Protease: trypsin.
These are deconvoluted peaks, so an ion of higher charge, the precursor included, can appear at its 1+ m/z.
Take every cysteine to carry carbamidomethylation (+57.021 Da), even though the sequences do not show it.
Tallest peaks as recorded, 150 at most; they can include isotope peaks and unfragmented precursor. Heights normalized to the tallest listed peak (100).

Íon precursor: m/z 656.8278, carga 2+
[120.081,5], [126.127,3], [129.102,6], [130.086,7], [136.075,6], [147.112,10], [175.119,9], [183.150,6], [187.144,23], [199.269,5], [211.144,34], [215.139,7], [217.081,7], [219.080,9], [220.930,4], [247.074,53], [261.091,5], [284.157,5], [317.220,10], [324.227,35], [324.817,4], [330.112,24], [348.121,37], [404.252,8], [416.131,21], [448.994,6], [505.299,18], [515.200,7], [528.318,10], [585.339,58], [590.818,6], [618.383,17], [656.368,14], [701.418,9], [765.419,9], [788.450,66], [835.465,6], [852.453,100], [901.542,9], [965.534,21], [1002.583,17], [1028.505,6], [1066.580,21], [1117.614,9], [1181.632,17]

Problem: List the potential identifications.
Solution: MDTLSM[+15.9949]LTSGIK [99%]

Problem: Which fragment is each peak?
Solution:
m/z 129.102: y1-H2O+
m/z 130.086: y1-NH3+
m/z 147.112: y1+
m/z 187.144: TL-CO internal
m/z 215.139: TL internal
m/z 217.081: DT internal
m/z 219.080: a2+
m/z 247.074: b2+
m/z 317.220: y3+
m/z 330.112: b3-H2O+
m/z 348.121: b3+
m/z 404.252: y4+
m/z 505.299: y5+
m/z 618.383: y6+
m/z 701.418: y7-CH4SO+
m/z 765.419: y7+
m/z 788.450: y8-CH4SO+
m/z 852.453: y8+
m/z 901.542: y9-CH4SO+
m/z 965.534: y9+
m/z 1002.583: y10-CH4SO+
m/z 1066.580: y10+
m/z 1117.614: y11-CH4SO+

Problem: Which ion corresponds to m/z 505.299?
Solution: Peak at m/z 505.299, assigned y5+: the last 5 residues (TSGIK), charge 1+.

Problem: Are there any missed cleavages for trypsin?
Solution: No site was missed.

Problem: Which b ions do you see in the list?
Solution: b2 and b3.

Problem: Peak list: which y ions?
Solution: y1, y3, y4, y5, y6, y7, y8, y9 and y10.